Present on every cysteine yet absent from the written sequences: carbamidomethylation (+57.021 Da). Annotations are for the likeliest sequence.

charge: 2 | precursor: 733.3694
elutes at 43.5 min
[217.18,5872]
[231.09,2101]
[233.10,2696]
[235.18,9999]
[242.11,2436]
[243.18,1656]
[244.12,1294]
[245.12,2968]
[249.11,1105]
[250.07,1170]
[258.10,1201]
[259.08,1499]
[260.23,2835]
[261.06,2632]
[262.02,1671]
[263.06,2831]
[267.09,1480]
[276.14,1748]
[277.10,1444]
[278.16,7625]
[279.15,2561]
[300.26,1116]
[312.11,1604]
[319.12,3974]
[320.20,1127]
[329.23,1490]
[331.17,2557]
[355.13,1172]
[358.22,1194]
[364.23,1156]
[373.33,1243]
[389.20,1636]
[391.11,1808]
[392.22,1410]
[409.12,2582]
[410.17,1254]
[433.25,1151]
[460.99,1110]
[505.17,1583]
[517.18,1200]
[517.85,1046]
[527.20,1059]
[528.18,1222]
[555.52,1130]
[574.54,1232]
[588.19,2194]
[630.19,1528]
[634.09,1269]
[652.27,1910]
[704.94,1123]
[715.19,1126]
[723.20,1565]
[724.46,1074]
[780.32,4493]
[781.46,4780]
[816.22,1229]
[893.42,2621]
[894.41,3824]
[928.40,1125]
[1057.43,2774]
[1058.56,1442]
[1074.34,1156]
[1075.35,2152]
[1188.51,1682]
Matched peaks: 276.14 y2 | 389.20 y3 | 517.18 y4 | 630.19 y5 | 723.20 b6 | 258.10 y2-H2O | 259.08 y2-NH3 | 312.11 b3-H2O | 433.25 a4 | 724.46 prec-H2O^2+
Peptide call: ISEMM[Oxidation]DIIQIEK (likely); else ISEM[Oxidation]MDIIQIEK (unlikely)
Protein match: UPF0053 protein YhdP (yhdP, O07585) | Protein positions: 235-246 | Species: Bacillus subtilis | Observed mass: 1464.724 Da

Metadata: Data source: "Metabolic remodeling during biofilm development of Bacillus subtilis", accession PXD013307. This one is from Bacillus subtilis subsp. subtilis NCIB 3610 = ATCC 6051 = DSM 10. Proteolysis: trypsin. Peptide fragmentation: HCD. Fragment m/z values are accurate only to about 0.5.